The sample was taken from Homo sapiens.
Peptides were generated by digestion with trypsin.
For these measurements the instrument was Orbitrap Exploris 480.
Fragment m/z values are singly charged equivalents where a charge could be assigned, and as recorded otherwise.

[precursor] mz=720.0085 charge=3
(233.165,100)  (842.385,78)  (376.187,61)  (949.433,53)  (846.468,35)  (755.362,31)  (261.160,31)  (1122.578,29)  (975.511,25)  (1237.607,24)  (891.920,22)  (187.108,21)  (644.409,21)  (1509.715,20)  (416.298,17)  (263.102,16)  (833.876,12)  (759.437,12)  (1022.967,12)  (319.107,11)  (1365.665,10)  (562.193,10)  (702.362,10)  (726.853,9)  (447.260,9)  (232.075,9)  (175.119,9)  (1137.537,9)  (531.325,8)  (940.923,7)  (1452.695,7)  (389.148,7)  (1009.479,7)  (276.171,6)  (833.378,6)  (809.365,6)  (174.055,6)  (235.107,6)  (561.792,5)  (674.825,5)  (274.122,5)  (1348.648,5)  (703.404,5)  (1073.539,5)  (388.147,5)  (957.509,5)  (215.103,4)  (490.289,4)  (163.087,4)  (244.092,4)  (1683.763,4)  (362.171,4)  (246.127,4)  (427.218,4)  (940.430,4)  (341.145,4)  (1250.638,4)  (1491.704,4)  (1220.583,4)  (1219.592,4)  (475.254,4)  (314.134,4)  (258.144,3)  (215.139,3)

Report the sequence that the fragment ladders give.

Since the precursor at m/z 720.0085 has charge 3+, its neutral mass is 2157.004 Da.

y fragments, read from the C-terminus, starting with one water and one proton (19.018):
y ion 416.298: +397.280 = a gap of unknown composition
y ion 531.325: +115.027 = D
y ion 644.409: +113.084 = L/I
y ion 759.437: +115.028 = D
y ion 846.468: +87.031 = S
y ion 975.511: +129.043 = E
y ion 1122.578: +147.067 = F
y ion 1237.607: +115.029 = D
y ion 1365.665: +128.058 = Q
y ion 1452.695: +87.030 = S
y ion 1509.715: +57.020 = G
y ion 1683.763: +174.048 = maybe S + S
Difference between MH+ and the last y ion: 474.25 = a gap of unknown composition

b ions in order from the N-terminus, measured from a proton (1.007):
b2 261.160: +260.153 = tentatively F + L/I, order unknown
b3 376.187: +115.027 = D
b4 475.254: +99.067 = V

These steps get as far as [260.153]DV[174.048]GSQDFESDLD[397.280], leaving the gaps open. Read L as L or I.

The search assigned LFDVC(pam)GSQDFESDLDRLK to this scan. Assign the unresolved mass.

LF accounts for the 260.153 gap (calc. 260.152).
C(pam) accounts for the 174.048 gap (calc. 174.046).
RLK accounts for the 397.280 gap (calc. 397.280).
Peptide mass: 2157.005 Da (calculated).

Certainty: good, 90%
Matched peaks: 416.298 (y(3)) | 531.325 (y(4)) | 644.409 (y(5)) | 759.437 (y(6)) | 846.468 (y(7)) | 975.511 (y(8)) | 1122.578 (y(9)) | 561.792 (y(9)++) | 1237.607 (y(10)) | 1365.665 (y(11)) | 1452.695 (y(12)) | 726.853 (y(12)++) | 1509.715 (y(13)) | 755.362 (y(13)++) | 1683.763 (y(14)) | 842.385 (y(14)++) | 891.920 (y(15)++) | 949.433 (y(16)++) | 1022.967 (y(17)++) | 261.160 (b(2)) | 376.187 (b(3)) | 475.254 (b(4)) | 1219.592 (y(10)-H2O) | 1220.583 (y(10)-NH3) | 1348.648 (y(11)-NH3) | 674.825 (y(11)-NH3++) | 1491.704 (y(13)-H2O) | 833.378 (y(14)-H2O++) | 833.876 (y(14)-NH3++) | 940.430 (y(16)-H2O++) | 233.165 (a(2)) | 447.260 (a(4)) | 187.108 (int(DV-CO)) | 215.103 (int(DV)) | 232.075 (int(C(pam)G)) | 235.107 (int(FD-CO)) | 244.092 (int(QD)) | 246.127 (int(VC(pam)-CO)) | 263.102 (int(FD)) | 274.122 (int(VC(pam))) | 319.107 (int(C(pam)GS)) | 362.171 (int(FDV)) | 388.147 (int(GSQD)) | 389.148 (int(DVC(pam))) | 940.923 (y(16)-H2O++ isotope)